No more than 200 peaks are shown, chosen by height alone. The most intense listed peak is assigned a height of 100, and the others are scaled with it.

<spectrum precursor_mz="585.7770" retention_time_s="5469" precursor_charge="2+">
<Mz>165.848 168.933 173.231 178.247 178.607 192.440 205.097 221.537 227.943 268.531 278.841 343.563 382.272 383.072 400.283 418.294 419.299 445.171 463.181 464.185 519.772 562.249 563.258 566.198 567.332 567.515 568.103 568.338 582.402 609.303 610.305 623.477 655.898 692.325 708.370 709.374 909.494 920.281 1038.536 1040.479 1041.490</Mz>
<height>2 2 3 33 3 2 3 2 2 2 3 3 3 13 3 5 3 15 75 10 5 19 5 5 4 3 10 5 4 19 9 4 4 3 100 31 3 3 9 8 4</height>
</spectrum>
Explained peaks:
- 708.370: b6+
- 463.181: y3+
- 709.374: b6+ isotope
- 609.303: b5+
- 562.249: y4+
- 445.171: y3-H2O+
- 464.185: y3+ isotope
- 610.305: b5+ isotope
- 563.258: y4+ isotope
- 205.097: y1+
Candidates:
1) VSQFFVEEW [fairly high]
Modifications: none | Monoisotopic mass: 1169.5393 Da | Mass error: +0.1 ppm | Intensity explained: 65% | Bonds covered: 3 of 8 | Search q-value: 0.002 | Protein: Ubiquitin carboxyl-terminal hydrolase 48 (USP48, Q86UV5) | Protein positions: 745-753 | Species: Homo sapiens | Measured neutral mass: 1169.539 Da | Order not shown by the fragments: V1-F5

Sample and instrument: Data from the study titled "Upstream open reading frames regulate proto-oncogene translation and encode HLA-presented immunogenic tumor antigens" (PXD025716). Taxonomy: Homo sapiens. HLA class I immunoaffinity purification with pan-HLA antibody W6/32 from CD34-enriched progenitor cells; peptides separated on 25 cm PepMap nano-LC column, 90 min gradient, Orbitrap Fusion Lumos, data-dependent top-speed CID, m/z 400–650. Protease digestion: not performed. Fragmentation | CID.